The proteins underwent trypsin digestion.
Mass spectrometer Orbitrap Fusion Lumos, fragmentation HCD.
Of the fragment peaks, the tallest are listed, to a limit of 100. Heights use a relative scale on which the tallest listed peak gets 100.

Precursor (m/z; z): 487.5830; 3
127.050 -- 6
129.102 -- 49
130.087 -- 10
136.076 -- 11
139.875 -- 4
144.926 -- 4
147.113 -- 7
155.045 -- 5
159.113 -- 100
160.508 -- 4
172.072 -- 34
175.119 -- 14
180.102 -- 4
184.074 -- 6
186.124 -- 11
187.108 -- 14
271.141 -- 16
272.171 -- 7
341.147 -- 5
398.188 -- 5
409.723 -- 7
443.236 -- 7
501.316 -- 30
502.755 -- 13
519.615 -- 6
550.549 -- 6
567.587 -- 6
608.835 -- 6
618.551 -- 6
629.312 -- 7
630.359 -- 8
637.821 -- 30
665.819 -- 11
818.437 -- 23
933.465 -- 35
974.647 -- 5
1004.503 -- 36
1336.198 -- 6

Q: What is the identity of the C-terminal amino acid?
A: R, that is, arginine.

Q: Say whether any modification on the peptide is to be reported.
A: No, none to report.

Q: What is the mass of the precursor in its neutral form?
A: Using (m/z − 1.00728) × 3, the mass is 1459.727 Da.

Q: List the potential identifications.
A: SVGNVADSTEPTKR [very strong]

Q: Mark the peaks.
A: y1 (175.119) | y4 (501.316) | y5 (630.359) | y7 (818.437) | y7 2+ (409.723) | y8 (933.465) | y9 (1004.503) | y9 2+ (502.755) | y12 2+ (637.821) | b2 (187.108) | y12-NH3 2+ (629.312) | b4-NH3 (341.147) | a2 (159.113) | GN internal (172.072) | VGN internal (271.141)

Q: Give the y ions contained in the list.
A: y1, y4, y5, y7, y8, y9 and y12.

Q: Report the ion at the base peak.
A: That peak, m/z 159.113, is a2: the first 2 residues (SV), charge 1+, minus CO.

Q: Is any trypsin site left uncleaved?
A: 1, located after K13.

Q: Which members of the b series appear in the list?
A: b2.